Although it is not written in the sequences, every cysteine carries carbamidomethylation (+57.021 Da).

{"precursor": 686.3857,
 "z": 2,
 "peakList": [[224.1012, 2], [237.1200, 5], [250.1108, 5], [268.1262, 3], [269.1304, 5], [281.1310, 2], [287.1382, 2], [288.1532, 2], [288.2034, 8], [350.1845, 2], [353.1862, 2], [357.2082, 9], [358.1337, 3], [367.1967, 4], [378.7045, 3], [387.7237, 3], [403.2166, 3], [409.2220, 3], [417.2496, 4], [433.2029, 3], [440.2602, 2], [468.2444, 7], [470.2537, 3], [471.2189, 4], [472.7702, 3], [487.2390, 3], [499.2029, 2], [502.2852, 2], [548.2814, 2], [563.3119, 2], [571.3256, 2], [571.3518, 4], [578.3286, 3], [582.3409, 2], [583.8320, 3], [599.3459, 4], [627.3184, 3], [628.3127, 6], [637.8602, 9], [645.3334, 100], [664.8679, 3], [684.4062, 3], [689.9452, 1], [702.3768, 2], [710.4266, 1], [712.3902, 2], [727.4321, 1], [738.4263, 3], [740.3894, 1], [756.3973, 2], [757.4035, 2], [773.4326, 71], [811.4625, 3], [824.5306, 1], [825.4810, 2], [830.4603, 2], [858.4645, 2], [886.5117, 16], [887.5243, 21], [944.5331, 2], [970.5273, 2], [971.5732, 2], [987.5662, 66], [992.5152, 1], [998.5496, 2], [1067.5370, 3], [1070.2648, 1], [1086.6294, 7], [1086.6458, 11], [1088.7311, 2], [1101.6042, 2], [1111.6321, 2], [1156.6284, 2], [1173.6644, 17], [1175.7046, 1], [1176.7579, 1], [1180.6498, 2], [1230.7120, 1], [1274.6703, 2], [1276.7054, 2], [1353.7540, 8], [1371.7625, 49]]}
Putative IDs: {"PTSVTLKPMEIR": "secure"}
Mods: none
Calculated monoisotopic mass: 1370.7592 Da
Explained intensity: 69%
Bonds covered: 10 of 11
Protein match: Lysosomal alpha-mannosidase (Man2b1, O09159)
Location: 988-999
Protein's organism: Mus musculus
Precursor neutral mass: 1370.757 Da
Residues the ladder does not order: I11-R12
Matched peaks:
268.1262: b3-H2O
288.1532: internal TSV
288.2034: y2
367.1967: b4-H2O
378.7045: y6-NH3++
417.2496: y3
468.2444: b5-H2O
548.2814: y4
578.3286: y10-H2O++
599.3459: b6
627.3184: y5-H2O
628.3127: y5-NH3
637.8602: y11++
645.3334: y5
727.4321: b7
756.3973: y6-NH3
773.4326: y6
886.5117: y7
970.5273: y8-NH3
987.5662: y8
1067.5370: b10-NH3
1086.6294: y9
1156.6284: y10-NH3
1173.6644: y10
1371.7625: parent

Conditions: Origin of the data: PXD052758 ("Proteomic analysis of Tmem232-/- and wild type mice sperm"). organism=Mus musculus. Conditions of this sample: material: sperm from caudal epididymis; time: 8 weeks old; multiplexed genotypes: Tmem232 knockout and wild type. The digesting enzyme was trypsin. The experiment used timsTOF Pro as its mass spectrometer. Multiply charged fragments may be listed at their singly charged m/z, since the data were charge-deconvoluted.